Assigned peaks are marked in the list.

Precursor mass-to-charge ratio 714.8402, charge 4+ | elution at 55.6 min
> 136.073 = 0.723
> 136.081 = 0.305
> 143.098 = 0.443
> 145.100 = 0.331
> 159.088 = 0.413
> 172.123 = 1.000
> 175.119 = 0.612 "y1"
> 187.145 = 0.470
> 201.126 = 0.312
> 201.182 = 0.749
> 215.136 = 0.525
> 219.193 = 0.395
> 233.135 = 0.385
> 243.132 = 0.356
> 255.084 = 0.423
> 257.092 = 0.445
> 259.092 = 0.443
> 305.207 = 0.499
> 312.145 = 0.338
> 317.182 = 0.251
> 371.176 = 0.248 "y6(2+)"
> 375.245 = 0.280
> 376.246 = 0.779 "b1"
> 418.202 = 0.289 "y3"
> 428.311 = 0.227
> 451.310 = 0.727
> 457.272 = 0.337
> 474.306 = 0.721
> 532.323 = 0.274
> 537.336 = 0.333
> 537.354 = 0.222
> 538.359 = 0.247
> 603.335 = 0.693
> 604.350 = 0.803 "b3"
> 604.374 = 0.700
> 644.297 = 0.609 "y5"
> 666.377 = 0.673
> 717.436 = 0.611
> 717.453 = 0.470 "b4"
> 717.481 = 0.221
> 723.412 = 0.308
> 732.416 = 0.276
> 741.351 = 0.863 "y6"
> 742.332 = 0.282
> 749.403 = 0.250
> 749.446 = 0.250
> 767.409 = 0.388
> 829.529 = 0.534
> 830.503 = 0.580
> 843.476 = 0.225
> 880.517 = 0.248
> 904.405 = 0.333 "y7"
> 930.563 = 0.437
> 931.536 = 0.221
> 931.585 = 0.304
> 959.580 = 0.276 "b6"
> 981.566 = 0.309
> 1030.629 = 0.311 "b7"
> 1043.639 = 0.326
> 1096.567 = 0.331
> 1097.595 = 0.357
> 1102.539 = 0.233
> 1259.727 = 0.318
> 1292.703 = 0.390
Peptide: (+304.21)-AVEILEAYEGTLEDDYPPENER
P(correct): 90%
Other candidates: none close
Theoretical neutral mass: 2855.3656 Da
Share of listed intensity explained: 21%
Cleavages seen: 10 of 21
Precursor neutral mass: 2855.332 Da

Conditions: Sample source (organism): Arachis hypogaea. Recorded for this sample: run type: fraction series; material: shell; extract: high-pH reversed-phase peptide fraction; itraq channels: mixed treatment conditions. Cleavage enzyme: trypsin. Instrument: TripleTOF 5600.